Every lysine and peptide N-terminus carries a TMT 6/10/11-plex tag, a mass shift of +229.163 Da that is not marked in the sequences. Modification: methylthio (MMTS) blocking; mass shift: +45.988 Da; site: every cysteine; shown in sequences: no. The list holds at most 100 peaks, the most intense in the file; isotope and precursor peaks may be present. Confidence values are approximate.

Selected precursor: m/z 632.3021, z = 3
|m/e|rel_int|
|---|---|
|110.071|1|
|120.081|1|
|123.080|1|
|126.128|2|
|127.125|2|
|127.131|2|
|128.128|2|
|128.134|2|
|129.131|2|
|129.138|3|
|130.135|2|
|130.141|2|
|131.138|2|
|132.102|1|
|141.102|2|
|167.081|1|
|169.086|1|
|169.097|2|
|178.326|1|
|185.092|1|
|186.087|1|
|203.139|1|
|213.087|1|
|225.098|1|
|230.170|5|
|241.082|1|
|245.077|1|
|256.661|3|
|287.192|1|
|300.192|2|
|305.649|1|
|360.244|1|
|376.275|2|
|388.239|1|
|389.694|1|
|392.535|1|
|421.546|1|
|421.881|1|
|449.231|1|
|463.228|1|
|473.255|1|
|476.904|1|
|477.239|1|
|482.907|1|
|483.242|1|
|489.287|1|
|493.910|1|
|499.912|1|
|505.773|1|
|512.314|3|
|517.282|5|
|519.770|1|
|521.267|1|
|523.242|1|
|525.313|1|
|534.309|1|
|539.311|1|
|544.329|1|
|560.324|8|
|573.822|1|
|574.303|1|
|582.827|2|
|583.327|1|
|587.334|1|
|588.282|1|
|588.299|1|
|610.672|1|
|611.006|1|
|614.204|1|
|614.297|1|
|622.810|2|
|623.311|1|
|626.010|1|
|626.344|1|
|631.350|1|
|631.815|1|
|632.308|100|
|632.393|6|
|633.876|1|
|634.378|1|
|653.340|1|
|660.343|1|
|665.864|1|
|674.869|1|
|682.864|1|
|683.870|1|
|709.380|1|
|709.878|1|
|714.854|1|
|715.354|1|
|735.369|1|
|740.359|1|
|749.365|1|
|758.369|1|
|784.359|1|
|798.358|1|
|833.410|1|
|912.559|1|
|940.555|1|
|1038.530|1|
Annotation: Imm-H (110.07), Imm-F (120.08), reporter ion (126.13), reporter ion (127.13), reporter ion (127.13), reporter ion (128.13), reporter ion (128.13), reporter ion (129.13), reporter ion (129.14), reporter ion (130.14), reporter ion (130.14), reporter ion (131.14), y1 (132.10), y2 (203.14), whole tag (230.17), b3-H3PO4²⁺ (256.66), y3 (300.19), b3²⁺ (305.65), b5²⁺ (389.69), b6²⁺ (463.23), b3-H3PO4 (512.31), b7²⁺ (519.77), b8-H3PO4²⁺ (539.31), b9-H3PO4²⁺ (582.83), b9-H3PO4²⁺+i (583.33), b8²⁺ (588.30), b9-H2O²⁺ (622.81), b9-H2O²⁺+i (623.31), internal PAFLHS (653.34), b11-H3PO4²⁺ (674.87), b11-H2O²⁺ (714.85), b11-H2O²⁺+i (715.35), b12-H3PO4²⁺ (749.37), b12²⁺ (798.36), b14-H3PO4²⁺ (833.41), b7-H3PO4 (940.56), b7 (1038.53)
Proposed sequence: RGS[+79.9663]PAFLHSPSCPAI - 0.99
PTMs: phosphorylation on S3
Chemical formula: C77[13C]4H129N21[15N]O24PS2
Calculated monoisotopic mass: 1893.8834 Da
Error: +0.6 ppm
Explained intensity: 25%
Bonds covered: 8 of 14
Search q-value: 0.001
From protein: Myosin light chain kinase 2, skeletal/cardiac muscle (Mylk2, Q8VCR8)
Taxon: Mus musculus
Observed mass: 1893.884 Da
Cleavage: one end was not made by the enzyme
Order not fixed by the main ion series: R1-S3, P4-A5, S9-C12

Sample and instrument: The sample derives from Mus musculus. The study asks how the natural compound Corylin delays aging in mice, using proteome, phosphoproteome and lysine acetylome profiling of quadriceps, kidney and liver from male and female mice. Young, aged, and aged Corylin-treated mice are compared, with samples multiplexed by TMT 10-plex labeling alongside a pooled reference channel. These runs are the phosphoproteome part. Digested with trypsin. Analysis was carried out on Orbitrap Fusion Lumos.